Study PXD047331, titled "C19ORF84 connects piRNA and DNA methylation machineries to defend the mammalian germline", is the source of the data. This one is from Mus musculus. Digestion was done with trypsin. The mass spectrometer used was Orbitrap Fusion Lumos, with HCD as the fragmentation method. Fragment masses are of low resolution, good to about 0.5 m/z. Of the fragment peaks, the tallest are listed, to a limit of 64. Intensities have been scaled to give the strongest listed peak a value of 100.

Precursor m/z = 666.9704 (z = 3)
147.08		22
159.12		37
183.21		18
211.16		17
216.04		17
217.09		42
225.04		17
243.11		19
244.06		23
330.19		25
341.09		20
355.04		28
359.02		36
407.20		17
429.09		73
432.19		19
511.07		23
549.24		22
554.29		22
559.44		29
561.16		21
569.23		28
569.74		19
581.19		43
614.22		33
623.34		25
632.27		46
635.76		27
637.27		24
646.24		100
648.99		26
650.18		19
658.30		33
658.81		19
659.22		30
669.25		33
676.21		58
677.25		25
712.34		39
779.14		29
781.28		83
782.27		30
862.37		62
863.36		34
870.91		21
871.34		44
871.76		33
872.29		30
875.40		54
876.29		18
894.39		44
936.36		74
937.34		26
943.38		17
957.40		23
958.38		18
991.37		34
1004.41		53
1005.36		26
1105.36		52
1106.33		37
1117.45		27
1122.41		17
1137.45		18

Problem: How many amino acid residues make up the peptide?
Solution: Residues: 15.

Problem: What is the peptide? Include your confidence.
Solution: HLC[Carbamidomethyl]QEIINEWDEQER
Confidence in the match: high

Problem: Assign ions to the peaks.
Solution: Imm-W = 159.12 | y3+ = 432.19 | y4+ = 561.16 | b9++ = 569.23 | y5+ = 676.21 | y5+ isotope = 677.25 | b6+ = 781.28 | b6+ isotope = 782.27 | y6+ = 862.37 | y6+ isotope = 863.36 | b7+ = 894.39 | y7+ = 991.37 | y8+ = 1105.36 | y8+ isotope = 1106.33 | b9+ = 1137.45

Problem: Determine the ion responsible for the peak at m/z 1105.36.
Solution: At m/z 1105.36 the ion is y8+, which denotes the last 8 residues (NEWDEQER), charge 1+.

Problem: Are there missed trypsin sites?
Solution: It has none.